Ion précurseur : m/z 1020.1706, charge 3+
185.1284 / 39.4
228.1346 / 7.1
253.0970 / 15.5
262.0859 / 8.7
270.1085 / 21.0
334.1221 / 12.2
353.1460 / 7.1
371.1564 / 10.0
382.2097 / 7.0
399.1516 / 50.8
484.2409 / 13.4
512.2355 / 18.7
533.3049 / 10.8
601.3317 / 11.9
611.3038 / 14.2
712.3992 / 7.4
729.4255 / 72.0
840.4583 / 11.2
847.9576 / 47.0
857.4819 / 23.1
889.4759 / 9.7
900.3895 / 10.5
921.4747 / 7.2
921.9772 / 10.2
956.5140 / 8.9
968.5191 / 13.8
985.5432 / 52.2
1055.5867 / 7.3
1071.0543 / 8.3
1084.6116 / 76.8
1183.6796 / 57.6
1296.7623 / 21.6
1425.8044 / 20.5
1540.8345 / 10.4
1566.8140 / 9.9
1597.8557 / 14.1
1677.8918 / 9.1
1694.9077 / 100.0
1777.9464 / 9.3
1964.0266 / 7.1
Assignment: IAADGGM(ox)NATLWM(ox)PGDEIVVQQPVRTEK [high]
Modifications: oxidation on M7 and oxidation on M13
Elemental formula: C131H212N36O44S2
Precursor error: +0.0 ppm
Explained intensity: 90%
Bonds covered: 14 of 27
From protein: Protein translocase subunit SecA (secA, Q8KD18)
Order taken from the database: I1-A2, A3-T10, L11-W12, P23-V24, R25-K28
Peak assignments:
* 185.13 = b2
* 228.13 = int(VQ)
* 262.09 = int(M(ox)N)
* 270.11 = int(PGD)
* 334.12 = int(WM(ox))
* 399.15 = int(PGDE)
* 512.24 = int(PGDEI)
* 533.30 = y4
* 611.30 = int(PGDEIV)
* 712.40 = y6-NH3
* 729.43 = y6
* 840.46 = y7-NH3
* 847.96 = y15 2+
* 857.48 = y7
* 889.48 = y16-CH4SO 2+
* 900.39 = b10-H2O
* 921.47 = y16 2+
* 921.98 = y16 2+ isotope
* 968.52 = y8-NH3
* 985.54 = y8
* 1071.05 = y18 2+
* 1084.61 = y9
* 1183.68 = y10
* 1296.76 = y11
* 1425.80 = y12
* 1540.83 = y13
* 1597.86 = y14
* 1677.89 = y15-NH3
* 1694.91 = y15
* 1777.95 = y16-CH4SO
* 1964.03 = y17-CH4SO

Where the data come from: The material is from Chlorobaculum tepidum TLS. Protease for the digest: trypsin. Tandem mass spectra were obtained by HCD.